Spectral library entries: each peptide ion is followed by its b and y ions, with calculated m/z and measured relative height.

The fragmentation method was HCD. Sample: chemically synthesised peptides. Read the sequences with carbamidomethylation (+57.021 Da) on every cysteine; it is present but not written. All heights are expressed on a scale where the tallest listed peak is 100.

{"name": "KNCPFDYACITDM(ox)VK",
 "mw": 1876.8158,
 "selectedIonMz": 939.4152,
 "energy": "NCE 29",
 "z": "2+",
 "ms2": [[1475.655,100,"y12"],[403.176,72,"b3"],[762.324,59,"b6"],[1116.506,55,"y9"],[393.217,45,"y3"],[609.291,41,"y5"],[818.346,41,"y13 2+"],[882.406,38,"y7"],[953.443,34,"y8"],[1231.533,34,"y10"],[738.331,31,"y12 2+"],[1485.614,31,"b12"],[147.113,28,"y1"],[243.145,28,"b2"],[996.424,28,"b8"],[246.181,24,"y2"],[1156.455,24,"b9"],[1635.685,24,"y13"],[508.244,21,"y4"],[1269.539,21,"b10"],[743.310,17,"b12 2+"],[925.387,17,"b7"],[647.297,14,"b5"],[722.375,14,"y6"],[1378.602,14,"y11"],[578.731,10,"b9 2+"],[685.797,10,"b11 2+"],[816.828,10,"b13 2+"],[1370.587,10,"b11"],[1749.728,10,"y14"],[498.716,7,"b8 2+"],[500.229,7,"b4"],[1632.649,7,"b13"],[635.273,3,"b10 2+"]]}

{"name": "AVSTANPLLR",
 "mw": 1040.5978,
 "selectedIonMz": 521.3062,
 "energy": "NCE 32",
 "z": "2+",
 "ms2": [[871.500,100,"y8"],[171.113,38,"b2"],[498.340,36,"y4"],[683.420,29,"y6"],[612.383,26,"y5"],[784.468,19,"y7"],[175.119,8,"y1"],[258.145,5,"b3"],[288.203,3,"y2"],[401.287,1,"y3"]]}

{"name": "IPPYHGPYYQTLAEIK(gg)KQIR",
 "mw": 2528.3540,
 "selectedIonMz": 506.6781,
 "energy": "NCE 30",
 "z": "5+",
 "ms2": [[550.333,100,"y8 2+"],[606.875,31,"y9 2+"],[657.399,30,"y10 2+"],[450.293,17,"y6 2+"],[514.814,16,"y7 2+"],[544.357,14,"y4"],[786.494,12,"y5"],[211.144,10,"b2"],[416.262,8,"y3"],[393.751,7,"y5 2+"],[899.578,7,"y6"],[175.119,6,"y1"],[608.793,6,"b10 2+"],[463.232,5,"b8 2+"],[721.428,5,"y11 2+"],[288.203,4,"y2"],[544.764,4,"b9 2+"],[1028.621,4,"y7"],[925.457,3,"b8"],[1099.658,3,"y8"],[659.317,2,"b11 2+"],[762.393,2,"b7"],[802.960,2,"y12 2+"],[367.224,1,"y8 3+"],[773.746,1,"y18 3+"],[1088.520,1,"b9"]]}

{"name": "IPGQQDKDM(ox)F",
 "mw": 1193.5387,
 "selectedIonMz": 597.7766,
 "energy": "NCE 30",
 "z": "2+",
 "ms2": [[541.235,100,"y9 2+"],[984.409,9,"y8"],[166.086,5,"y1"],[515.237,5,"b9 2+"],[211.144,4,"b2"],[1081.462,4,"y9"],[313.122,3,"y2"],[671.271,3,"y5"],[799.329,3,"y6"],[396.224,2,"b4"],[428.149,2,"y3"],[556.244,2,"y4"],[441.719,1,"b8 2+"],[882.432,1,"b8"]]}

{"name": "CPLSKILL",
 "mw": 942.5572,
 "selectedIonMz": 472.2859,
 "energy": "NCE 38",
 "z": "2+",
 "ms2": [[371.175,100,"b3"],[132.102,47,"y1"],[245.186,43,"y2"],[458.207,33,"b4"],[586.302,31,"b5"],[699.386,28,"b6"],[573.397,26,"y5"],[258.091,18,"b2"],[392.271,17,"y7 2+"],[686.481,12,"y6"],[350.197,8,"b6 2+"],[486.365,7,"y4"],[358.270,4,"y3"],[406.739,4,"b7 2+"],[812.470,4,"b7"],[783.534,3,"y7"]]}

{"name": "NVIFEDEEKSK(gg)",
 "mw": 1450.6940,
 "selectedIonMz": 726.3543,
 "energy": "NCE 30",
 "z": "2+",
 "ms2": [[214.119,100,"b2"],[1125.506,83,"y8"],[327.203,44,"b3"],[978.437,44,"y7"],[1238.590,39,"y9"],[849.395,28,"y6"],[476.283,20,"y3"],[261.156,15,"y1"],[348.188,12,"y2"],[605.325,12,"y4"],[734.368,11,"y5"],[619.799,6,"y9 2+"],[563.257,5,"y8 2+"],[474.271,3,"b4"],[603.314,2,"b5"],[669.333,2,"y10 2+"]]}

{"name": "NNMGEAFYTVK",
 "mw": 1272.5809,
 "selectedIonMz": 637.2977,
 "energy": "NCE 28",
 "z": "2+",
 "ms2": [[914.462,100,"y8"],[229.093,68,"b2"],[1045.502,49,"y9"],[728.398,34,"y6"],[360.134,18,"b3"],[857.440,15,"y7"],[147.113,14,"y1"],[347.229,14,"y3"],[657.361,14,"y5"],[510.292,13,"y4"],[246.181,5,"y2"],[523.255,2,"y9 2+"]]}